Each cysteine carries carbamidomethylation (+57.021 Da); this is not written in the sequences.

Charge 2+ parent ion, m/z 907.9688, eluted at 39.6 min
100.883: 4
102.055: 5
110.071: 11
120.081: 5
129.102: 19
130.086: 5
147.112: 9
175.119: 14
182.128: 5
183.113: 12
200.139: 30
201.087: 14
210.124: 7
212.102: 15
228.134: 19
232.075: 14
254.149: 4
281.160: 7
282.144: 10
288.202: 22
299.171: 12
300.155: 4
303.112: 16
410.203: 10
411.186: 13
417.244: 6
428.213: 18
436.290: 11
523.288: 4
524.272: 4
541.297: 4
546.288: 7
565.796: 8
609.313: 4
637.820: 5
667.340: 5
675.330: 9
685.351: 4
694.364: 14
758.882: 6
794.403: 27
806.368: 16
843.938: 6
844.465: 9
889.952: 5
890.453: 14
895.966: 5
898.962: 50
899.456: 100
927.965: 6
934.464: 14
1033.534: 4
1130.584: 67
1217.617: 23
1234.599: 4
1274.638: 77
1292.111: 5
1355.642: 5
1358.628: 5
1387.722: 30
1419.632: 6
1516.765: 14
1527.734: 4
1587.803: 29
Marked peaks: 175.12 -> y1 +R | 288.20 -> y2 +I | 417.24 -> y3 +E | 546.29 -> y4 +E | 675.33 -> y5 +E | 806.37 -> y6 +M | 934.46 -> y7 +K | 1033.53 -> y8 +V | 1130.58 -> y9 +P | 565.80 -> y9²⁺ | 1217.62 -> y10 +S | 609.31 -> y10²⁺ | 1274.64 -> y11 +G | 637.82 -> y11²⁺ | 1387.72 -> y12 +L | 694.36 -> y12²⁺ | 1516.77 -> y13 +E | 758.88 -> y13²⁺ | 1587.80 -> y14 +A | 794.40 -> y14²⁺ | 843.94 -> y15²⁺ +V | 228.13 -> b2 +QV | 299.17 -> b3 +A | 428.21 -> b4 +E | 541.30 -> b5 +L | 685.35 -> b7 +GS | 1527.73 -> b14 | 210.12 -> b2-H2O | 281.16 -> b3-H2O | 282.14 -> b3-NH3 | 410.20 -> b4-H2O | 411.19 -> b4-NH3 | 523.29 -> b5-H2O | 524.27 -> b5-NH3 | 667.34 -> b7-H2O | 200.14 -> a2 | 898.96 -> precursor-H2O²⁺ | 899.46 -> precursor-NH3²⁺ | 201.09 -> internal AE | 300.16 -> internal VAE | 102.06 -> imm(E)
Best hit: QVAELGSPVKMEEEIR
Confidence in the match: 99%
Mods: none | Theoretical neutral mass: 1813.9244 Da | Precursor error: -0.7 ppm | Bond coverage: 15 of 15 | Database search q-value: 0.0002 | From protein: Spondin-1 (SPON1, Q9HCB6) | Species: Homo sapiens | Precursor neutral mass: 1813.923 Da | Residues the ladder does not order: none

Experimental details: Sampled organism(s): Homo sapiens. Recorded for this sample: material: right atrium biopsy; clinical group: mitral valve regurgitation; fraction: 11. The sample was digested using trypsin. Precursors were fragmented using HCD; instrument: Q Exactive.